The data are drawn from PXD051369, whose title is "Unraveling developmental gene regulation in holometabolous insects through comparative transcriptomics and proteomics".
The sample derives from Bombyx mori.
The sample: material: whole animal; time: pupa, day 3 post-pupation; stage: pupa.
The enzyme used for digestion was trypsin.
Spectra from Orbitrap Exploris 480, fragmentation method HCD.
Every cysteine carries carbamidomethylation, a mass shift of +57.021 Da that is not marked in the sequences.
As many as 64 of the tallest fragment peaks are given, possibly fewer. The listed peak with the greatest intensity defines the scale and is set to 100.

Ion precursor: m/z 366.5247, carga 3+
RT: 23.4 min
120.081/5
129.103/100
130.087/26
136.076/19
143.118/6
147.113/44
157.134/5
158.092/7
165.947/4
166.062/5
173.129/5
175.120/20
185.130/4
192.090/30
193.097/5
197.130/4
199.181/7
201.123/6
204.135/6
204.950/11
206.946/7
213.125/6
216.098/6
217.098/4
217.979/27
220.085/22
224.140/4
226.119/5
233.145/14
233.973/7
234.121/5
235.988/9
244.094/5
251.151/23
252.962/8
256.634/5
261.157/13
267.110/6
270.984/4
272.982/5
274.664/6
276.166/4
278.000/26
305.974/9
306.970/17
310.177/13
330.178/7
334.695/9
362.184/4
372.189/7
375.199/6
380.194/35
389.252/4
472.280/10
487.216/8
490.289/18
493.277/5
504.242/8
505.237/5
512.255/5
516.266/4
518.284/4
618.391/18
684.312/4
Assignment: LHELTNENK (prob. 99%)
Theoretical neutral mass: 1096.5513 Da | Mass error: +0.9 ppm | Share of listed intensity explained: 37% | From protein: Hikeshi-like domain-containing protein (101741726, A0A8R1WL62) | Location: 93-101 | Protein's organism: Bombyx mori | Order not shown by the fragments: L1-H2, N6-E7
Explained peaks: {"147.113": "y1", "261.157": "y2", "504.242": "y4", "251.151": "b2", "380.194": "b3", "493.277": "b4", "129.103": "y1-18", "130.087": "y1-17", "372.189": "y3-18", "487.216": "y4-17", "362.184": "b3-18"}